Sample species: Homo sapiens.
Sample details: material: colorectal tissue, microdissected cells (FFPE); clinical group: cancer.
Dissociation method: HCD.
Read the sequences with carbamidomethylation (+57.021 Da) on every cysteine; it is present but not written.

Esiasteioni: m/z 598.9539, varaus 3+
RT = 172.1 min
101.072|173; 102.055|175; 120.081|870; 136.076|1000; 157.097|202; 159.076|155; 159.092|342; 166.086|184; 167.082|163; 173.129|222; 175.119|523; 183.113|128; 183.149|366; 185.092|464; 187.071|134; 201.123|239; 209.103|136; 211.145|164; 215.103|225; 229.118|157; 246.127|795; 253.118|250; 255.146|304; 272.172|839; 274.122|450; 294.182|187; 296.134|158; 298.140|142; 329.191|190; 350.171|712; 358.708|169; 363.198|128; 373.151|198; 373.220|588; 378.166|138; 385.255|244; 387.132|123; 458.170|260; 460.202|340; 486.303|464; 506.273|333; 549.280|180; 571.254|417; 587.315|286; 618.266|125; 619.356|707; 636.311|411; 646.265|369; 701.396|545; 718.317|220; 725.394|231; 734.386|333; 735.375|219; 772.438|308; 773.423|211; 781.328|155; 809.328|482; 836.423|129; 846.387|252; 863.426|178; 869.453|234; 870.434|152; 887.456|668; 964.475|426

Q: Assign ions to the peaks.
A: immonium E at 102.055 | immonium Y at 136.076 | internal-GE-CO at 159.076 | immonium W at 159.092 | y1 at 175.119 | internal-GE at 187.071 | internal-VD at 215.103 | a2 at 246.127 | y2-NH3 at 255.146 | y2 at 272.172 | b2 at 274.122 | internal-WGE at 373.151 | y3 at 373.220 | internal-YVD at 378.166 | b3 at 460.202 | y4 at 486.303 | b5 at 646.265 | y6 at 701.396 | y7 at 772.438 | b6 at 809.328 | y8-H2O at 869.453 | y8-NH3 at 870.434 | y8 at 887.456

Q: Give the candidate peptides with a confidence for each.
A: CLWGEYVDATNLTPR (prob. 99%)

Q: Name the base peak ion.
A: The ion immonium Y accounts for m/z 136.076: the immonium ion of tyrosine.

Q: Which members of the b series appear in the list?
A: b2, b3, b5 and b6.